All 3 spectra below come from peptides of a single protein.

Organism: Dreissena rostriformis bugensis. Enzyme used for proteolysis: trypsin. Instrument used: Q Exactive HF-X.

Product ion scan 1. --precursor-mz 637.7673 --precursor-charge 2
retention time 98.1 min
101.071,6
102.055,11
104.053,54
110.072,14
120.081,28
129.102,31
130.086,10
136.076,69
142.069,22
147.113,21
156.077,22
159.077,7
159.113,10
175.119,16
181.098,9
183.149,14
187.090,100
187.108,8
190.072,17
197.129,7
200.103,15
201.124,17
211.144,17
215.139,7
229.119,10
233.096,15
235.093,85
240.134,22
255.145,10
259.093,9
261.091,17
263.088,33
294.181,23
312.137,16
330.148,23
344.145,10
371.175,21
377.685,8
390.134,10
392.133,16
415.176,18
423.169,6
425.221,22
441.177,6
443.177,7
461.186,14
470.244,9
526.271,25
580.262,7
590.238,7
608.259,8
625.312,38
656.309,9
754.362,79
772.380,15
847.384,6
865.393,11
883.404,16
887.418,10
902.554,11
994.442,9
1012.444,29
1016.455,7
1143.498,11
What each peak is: y1 147.113, y2 294.181, y3 425.221, y4 526.271, y6 754.362, y6 2+ 377.685, y7 883.404, y8 1012.444, y9 1143.498, b2 263.088, b3 392.133, y1-H2O 129.102, y1-NH3 130.086, y7-H2O 865.393, y8-H2O 994.442, a2 235.093, PMT-H2O internal 312.137, PMT internal 330.148, MEE internal 390.134, PMTM internal 461.186, PMTMF internal 608.259, immonium E 102.055, immonium M 104.053, immonium F 120.081
Shortlist:
#1 MMEEPMTMFK | 99%

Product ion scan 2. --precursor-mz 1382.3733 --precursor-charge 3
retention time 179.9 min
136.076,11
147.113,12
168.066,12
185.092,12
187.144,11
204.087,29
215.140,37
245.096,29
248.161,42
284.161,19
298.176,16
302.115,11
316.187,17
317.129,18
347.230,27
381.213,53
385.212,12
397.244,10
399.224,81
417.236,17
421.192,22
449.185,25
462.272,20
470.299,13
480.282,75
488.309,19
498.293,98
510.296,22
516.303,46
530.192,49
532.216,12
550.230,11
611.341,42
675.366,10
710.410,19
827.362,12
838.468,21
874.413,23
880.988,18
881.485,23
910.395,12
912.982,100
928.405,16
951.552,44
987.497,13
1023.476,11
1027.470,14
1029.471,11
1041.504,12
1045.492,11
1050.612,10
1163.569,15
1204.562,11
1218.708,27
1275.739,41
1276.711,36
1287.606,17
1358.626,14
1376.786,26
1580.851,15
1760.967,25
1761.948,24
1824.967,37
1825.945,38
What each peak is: y1 147.113, y2 248.161, y3 347.230, y4 510.296, y5 611.341, y6 710.410, y7 838.468, y8 951.552, y9 1050.612, y11 1218.708, y12 1275.739, y13 1376.786, y15 1580.851, y17 1824.967, y17 2+ 912.982, b2 215.140, b3 316.187, b4 417.236, b5 516.303, b10 1045.492, y17-CH4SO 1760.967, y17-CH4SO 2+ 880.988, b3-H2O 298.176, b4-H2O 399.224, b5-H2O 498.293, b10-H2O 1027.470, a2 187.144, a5 488.309, PS internal 185.092, PM(+15.99) internal 245.096, PM(+15.99)G internal 302.115, MGQ internal 317.129, PM(+15.99)GF internal 449.185, PDMGE internal 530.192, immonium Y 136.076, y17-CH4SO 2+ isotope 881.485
Shortlist:
#1 TLTTVPDMGEPSLTLYTAMGQIPM(+15.99)GFTGPAVLQVTYVTK | 99%

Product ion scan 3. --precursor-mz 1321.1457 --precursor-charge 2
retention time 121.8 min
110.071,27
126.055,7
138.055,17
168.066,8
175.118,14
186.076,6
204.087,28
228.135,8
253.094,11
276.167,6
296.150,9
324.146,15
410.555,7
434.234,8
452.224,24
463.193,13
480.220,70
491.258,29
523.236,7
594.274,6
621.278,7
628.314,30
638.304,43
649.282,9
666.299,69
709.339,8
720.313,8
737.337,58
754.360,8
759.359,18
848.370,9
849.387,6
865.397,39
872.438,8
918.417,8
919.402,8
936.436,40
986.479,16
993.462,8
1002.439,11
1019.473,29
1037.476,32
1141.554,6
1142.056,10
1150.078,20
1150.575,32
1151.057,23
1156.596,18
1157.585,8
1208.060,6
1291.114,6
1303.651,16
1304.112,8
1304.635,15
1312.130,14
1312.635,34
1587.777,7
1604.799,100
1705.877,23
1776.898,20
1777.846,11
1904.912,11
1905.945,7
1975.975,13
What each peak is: y1 175.118, y2 276.167, y4 434.234, y5 491.258, y6 628.314, y7 759.359, y8 872.438, y9 986.479, y11 1156.596, y12 1303.651, y15 1604.799, y16 1705.877, y17 1776.898, y21 2+ 1150.078, b2 228.135, b4 480.220, b5 666.299, b6 737.337, y15-NH3 1587.777, y21-NH3 2+ 1141.554, b4-NH3 463.193, b5-NH3 649.282, b6-NH3 720.313, a4 452.224, a5 638.304, a6 709.339, prec-H2O 2+ 1312.130, prec-NH3 2+ 1312.635, DH internal 253.094, HW-CO internal 296.150, HW internal 324.146, immonium H 110.071, y21-NH3 2+ isotope 1142.056, y21 2+ isotope 1150.575
Shortlist:
#1 NLDHWAKATPGFFGINLMHGSATR | 90%

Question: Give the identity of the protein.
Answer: Uncharacterized protein (DPMN_097920, A0A9D4LBC7, Dreissena polymorpha).

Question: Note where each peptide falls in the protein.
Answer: MMEEPMTMFK (54-63), NLDHWAKATPGFFGINLMHGSATR (75-98), TLTTVPDMGEPSLTLYTAMGQIPMGFTGPAVLQVTYVTK (99-137).

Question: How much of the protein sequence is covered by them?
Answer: 47% (73 of 154 residues).